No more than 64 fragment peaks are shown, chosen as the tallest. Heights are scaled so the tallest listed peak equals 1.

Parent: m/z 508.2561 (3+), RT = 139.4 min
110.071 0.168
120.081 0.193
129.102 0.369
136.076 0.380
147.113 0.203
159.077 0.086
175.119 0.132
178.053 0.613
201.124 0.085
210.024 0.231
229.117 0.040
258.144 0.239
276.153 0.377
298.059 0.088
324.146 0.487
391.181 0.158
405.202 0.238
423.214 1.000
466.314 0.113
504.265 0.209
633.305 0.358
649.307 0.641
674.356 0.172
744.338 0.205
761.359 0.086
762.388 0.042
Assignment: HWVPELQELDEK 99%
Modifications: none | Elemental formula: C69H103N17O22 | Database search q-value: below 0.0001 | Source protein: Deoxyribodipyrimidine photo-lyase (phr, Q88PV9) | Protein positions: 421-432 | Organism: Pseudomonas putida | Stretches of unproven order: H1-W2, P4-E5
Fragment ions: 110.071 -> H immonium | 129.102 -> y1-18 | 147.113 -> y1 | 201.124 -> internal-LD-28 | 229.117 -> internal-LD | 258.144 -> y2-18 | 276.153 -> y2 | 324.146 -> b2 | 391.181 -> y3 | 405.202 -> b3-18 | 423.214 -> b3 | 504.265 -> y4 | 633.305 -> y5 | 649.307 -> b5 | 744.338 -> y6-17 | 761.359 -> y6 | 762.388 -> b6

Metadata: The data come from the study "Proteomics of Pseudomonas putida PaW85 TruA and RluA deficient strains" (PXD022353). Organism: Pseudomonas putida KT2440. Recorded for this sample: strain: PaW85 (KT2440 isogenic); material: whole cells; genotype: wild type; medium: M9 glucose + casamino acids; time: mid-log phase. Enzymatic digestion was performed using trypsin. Instrument | LTQ Orbitrap XL.